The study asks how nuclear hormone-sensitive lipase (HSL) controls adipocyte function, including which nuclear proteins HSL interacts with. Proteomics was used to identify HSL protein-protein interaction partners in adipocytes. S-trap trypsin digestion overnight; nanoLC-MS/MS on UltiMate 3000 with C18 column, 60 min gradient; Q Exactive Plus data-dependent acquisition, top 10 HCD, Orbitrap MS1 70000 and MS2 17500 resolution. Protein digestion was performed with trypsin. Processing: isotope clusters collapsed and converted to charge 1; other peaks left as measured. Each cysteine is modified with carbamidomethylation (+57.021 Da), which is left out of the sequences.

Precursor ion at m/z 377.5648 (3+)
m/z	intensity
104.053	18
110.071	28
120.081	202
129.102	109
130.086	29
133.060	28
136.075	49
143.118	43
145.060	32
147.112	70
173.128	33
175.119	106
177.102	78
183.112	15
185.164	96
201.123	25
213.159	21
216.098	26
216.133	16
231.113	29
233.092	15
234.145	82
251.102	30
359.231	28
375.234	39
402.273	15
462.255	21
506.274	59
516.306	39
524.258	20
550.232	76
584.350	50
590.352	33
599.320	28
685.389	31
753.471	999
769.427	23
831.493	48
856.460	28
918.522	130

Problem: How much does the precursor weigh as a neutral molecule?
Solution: Subtract 1.00728 from the m/z and multiply the result by 3: 1129.673 Da.

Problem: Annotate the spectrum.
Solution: 147.11 y1, 234.15 y2, 462.26 y4, 590.35 y5, 831.49 y8, 918.52 y9, 516.31 y10 2+, 213.16 b2, 129.10 y1-H2O, 130.09 y1-NH3, 216.13 y2-H2O, 185.16 a2, 216.10 int(SGA)

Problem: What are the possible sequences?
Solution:
1. VLSGALKLDSK - very high, 99%